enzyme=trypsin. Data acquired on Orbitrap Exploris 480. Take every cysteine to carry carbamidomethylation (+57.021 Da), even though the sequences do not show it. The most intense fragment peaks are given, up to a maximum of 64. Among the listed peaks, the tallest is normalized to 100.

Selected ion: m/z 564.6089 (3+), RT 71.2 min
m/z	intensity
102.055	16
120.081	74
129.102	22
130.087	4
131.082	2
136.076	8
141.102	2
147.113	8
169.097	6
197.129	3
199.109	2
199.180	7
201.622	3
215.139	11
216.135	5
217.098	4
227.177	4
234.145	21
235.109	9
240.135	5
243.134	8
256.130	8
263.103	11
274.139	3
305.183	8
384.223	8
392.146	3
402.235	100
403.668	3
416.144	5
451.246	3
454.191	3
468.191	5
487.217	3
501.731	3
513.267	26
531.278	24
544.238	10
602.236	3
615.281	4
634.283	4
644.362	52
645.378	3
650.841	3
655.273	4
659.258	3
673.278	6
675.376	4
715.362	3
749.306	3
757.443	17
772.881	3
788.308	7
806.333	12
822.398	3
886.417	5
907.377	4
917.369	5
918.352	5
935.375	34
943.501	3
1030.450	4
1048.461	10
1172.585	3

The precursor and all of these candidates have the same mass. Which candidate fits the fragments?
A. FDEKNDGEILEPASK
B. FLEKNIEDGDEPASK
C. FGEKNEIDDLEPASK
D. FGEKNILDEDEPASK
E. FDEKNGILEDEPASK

Choose A, FDEKNDGEILEPASK. The number of matched b and y ions is 21 for A, 7 for B, 9 for C, 7 for D and 13 for E.

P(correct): 99%
Peak annotations: 102.055 imm(E); 120.081 imm(F); 129.102 y1-H2O; 130.087 y1-NH3; 141.102 internal-PA-CO; 147.113 y1; 169.097 internal-PA; 199.180 internal-IL-CO; 201.622 y4²⁺; 215.139 internal-EI-CO; 216.135 y2-H2O; 227.177 internal-IL; 234.145 y2; 235.109 a2; 243.134 internal-EI; 256.130 internal-PAS; 263.103 b2; 305.183 y3; 384.223 y4-H2O; 392.146 b3; 402.235 y4; 403.668 b7²⁺; 416.144 internal-NDGE; 468.191 b8²⁺; 487.217 internal-DEKN; 513.267 y5-H2O; 531.278 y5; 634.283 b5; 644.362 y6; 650.841 y12²⁺; 715.362 y13²⁺; 749.306 b6; 757.443 y7; 772.881 y14²⁺; 806.333 b7; 907.377 a8; 917.369 b8-H2O; 918.352 b8-NH3; 935.375 b8; 1030.450 b9-H2O; 1048.461 b9; 1172.585 y11